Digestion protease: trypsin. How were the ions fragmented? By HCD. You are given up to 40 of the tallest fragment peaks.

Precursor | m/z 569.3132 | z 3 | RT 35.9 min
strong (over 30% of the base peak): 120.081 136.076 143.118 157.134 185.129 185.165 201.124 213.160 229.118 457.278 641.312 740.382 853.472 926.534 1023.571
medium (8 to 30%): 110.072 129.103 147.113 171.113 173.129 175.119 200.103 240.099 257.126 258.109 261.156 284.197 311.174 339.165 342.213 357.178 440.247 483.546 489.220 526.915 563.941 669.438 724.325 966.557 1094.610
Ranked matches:
  IAVQ(deam)AGAAGIIVSNHGAR, low, 45%
  LAVQ(deam)AGAAGIIVSNHGAR, low, 40%
  IAVQAGAAGIIVSNHGAR isolated at M+1, very low, 10%
Precursor neutral mass: 1704.918 Da
Ion assignments, taking the likeliest candidate:
110.072: imm H
157.134: a2
175.119: y1
185.129: b2
200.103: internal AGA
257.126: internal GAAG
258.109: internal Q(deam)AG
284.197: b3
357.178: internal VQ(deam)AG
641.312: y6
853.472: b10
966.557: b11
1023.571: y10
1094.610: y11